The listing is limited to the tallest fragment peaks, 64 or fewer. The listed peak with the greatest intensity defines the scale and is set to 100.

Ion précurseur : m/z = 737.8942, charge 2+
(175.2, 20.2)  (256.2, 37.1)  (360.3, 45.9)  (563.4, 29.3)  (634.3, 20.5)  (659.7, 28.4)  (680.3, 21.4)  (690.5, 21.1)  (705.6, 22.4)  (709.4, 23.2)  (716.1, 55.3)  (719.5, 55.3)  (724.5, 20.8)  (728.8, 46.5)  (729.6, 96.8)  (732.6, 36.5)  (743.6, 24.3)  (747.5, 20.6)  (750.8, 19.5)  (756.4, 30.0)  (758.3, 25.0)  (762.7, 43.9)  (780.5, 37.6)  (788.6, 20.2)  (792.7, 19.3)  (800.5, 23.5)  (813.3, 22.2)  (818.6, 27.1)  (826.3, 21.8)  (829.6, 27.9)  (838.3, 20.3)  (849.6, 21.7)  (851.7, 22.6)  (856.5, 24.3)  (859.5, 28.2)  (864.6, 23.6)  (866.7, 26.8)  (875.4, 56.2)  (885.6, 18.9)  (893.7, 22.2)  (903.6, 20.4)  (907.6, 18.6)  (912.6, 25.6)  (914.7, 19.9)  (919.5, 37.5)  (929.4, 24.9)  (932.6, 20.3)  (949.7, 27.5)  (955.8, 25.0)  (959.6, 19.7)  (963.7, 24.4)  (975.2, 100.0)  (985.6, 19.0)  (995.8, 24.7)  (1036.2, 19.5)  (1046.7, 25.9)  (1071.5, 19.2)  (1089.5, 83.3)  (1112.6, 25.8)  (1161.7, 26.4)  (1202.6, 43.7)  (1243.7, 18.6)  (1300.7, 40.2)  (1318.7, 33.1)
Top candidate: GVVINTGDRTVMGR - very high, 99%
Mods: none | Elemental formula: C60H107N21O20S | Calculated monoisotopic mass: 1473.7722 Da | Intensity explained: 27% | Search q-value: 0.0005 | Protein: Sodium/potassium-transporting ATPase subunit alpha (ATP1A1, A0ABM5FQV5) | Location: 255-268 | Neutral mass: 1473.774 Da
Fragment matches: 175.2 -> y1; 256.2 -> b3; 563.4 -> y5; 709.4 -> y13²⁺; 719.5 -> y6; 728.8 -> precursor-H2O²⁺; 756.4 -> b8; 912.6 -> b9; 985.6 -> a10; 1089.5 -> y10-NH3; 1112.6 -> b11; 1202.6 -> y11-NH3; 1243.7 -> b12; 1300.7 -> b13; 1318.7 -> y12

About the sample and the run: Source organism: Pogona vitticeps. The study profiles transcriptome and proteome changes across the hibernation season in a reptile, the central bearded dragon. Brain, heart and skeletal muscle were taken from three male animals per time point; proteomics compared late hibernation with 2 months post-arousal using label-free quantification. Peptides were generated by digestion with trypsin. Tandem mass spectra were obtained on Orbitrap Fusion Lumos. Expect fragment mass errors of up to 0.5 m/z.